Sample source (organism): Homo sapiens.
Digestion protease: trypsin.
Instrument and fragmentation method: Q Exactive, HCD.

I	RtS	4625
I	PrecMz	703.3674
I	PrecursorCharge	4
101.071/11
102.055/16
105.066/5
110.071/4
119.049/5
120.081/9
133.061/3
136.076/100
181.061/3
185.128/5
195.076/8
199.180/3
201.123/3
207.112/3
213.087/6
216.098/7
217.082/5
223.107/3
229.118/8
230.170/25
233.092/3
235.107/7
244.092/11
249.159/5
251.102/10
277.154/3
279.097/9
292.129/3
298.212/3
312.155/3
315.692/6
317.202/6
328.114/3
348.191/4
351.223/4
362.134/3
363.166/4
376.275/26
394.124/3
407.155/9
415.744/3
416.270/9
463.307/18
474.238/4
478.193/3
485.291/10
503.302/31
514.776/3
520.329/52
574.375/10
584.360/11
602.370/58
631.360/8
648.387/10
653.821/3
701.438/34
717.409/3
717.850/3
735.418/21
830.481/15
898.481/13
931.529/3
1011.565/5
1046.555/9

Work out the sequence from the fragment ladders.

Precursor at m/z 703.3674 and 4+, hence neutral mass 2809.440 Da.

The y-ion series, read from the C-terminus, with a start of 19.018 (water plus a proton):
y1 376.275: +357.257 = K(+229.16)
y2 463.307: +87.032 = S
y3 520.329: +57.022 = G
y4 648.387: +128.058 = Q
y5 735.418: +87.031 = S
y6 898.481: +163.063 = Y
y7 1011.565: +113.084 = L/I
From the last y ion to the whole peptide (MH+): 1798.88 = a gap that this step does not resolve

In the b series, reading runs from the N-terminus and begins at a proton (1.007):
b1 317.202: +316.195 = S with the terminal +229.16
b2 416.270: +99.068 = V
b3 503.302: +87.032 = S
b4 602.370: +99.068 = V
b5 701.438: +99.068 = V
b6 830.481: +129.043 = E
b7 931.529: +101.048 = T
b8 1046.555: +115.026 = D

From b 1046.555, y 1011.565 and the neutral mass: 753.34 = a gap that this step does not resolve

Combined: [TMT6plex]-SVSVVETD<753.34>LYSQGSK[TMT6plex]. These steps give only the mass of each gap. Leu and Ile weigh the same, so both are written L.

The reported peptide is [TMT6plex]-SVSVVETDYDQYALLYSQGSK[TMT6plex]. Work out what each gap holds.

753.34 = YDQYAL (calculated 753.333)
Whole peptide: calculated 2809.443 Da, measured 2809.440.

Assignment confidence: 99%
Explained peaks:
- 376.275: y1 +K[TMT6plex]
- 463.307: y2 +S
- 520.329: y3 +G
- 648.387: y4 +Q
- 735.418: y5 +S
- 898.481: y6 +Y
- 1011.565: y7 +L
- 317.202: b1 +[TMT6plex]-S
- 416.270: b2 +V
- 503.302: b3 +S
- 602.370: b4 +V
- 701.438: b5 +V
- 830.481: b6 +E
- 931.529: b7 +T
- 1046.555: b8 +D
- 631.360: y4-17
- 315.692: y4-18^2
- 717.409: y5-18
- 485.291: b3-18
- 584.360: b4-18
- 574.375: a4
- 185.128: int AL
- 201.123: int VE-28
- 207.112: int YA-28
- 216.098: int SQ
- 217.082: int TD
- 223.107: int YS-28
- 229.118: int VE
- 233.092: int YS-18
- 235.107: int YA
- 244.092: int DQ
- 249.159: int LY-28
- 251.102: int YS
- 277.154: int LY
- 279.097: int DY
- 292.129: int QY
- 298.212: int ALL
- 348.191: int YAL
- 363.166: int QYA
- 394.124: int DYD
- 407.155: int YDQ
- 478.193: int DQYA
- 101.071: imm Q
- 102.055: imm E
- 136.076: imm Y
- 230.170: cleaved tag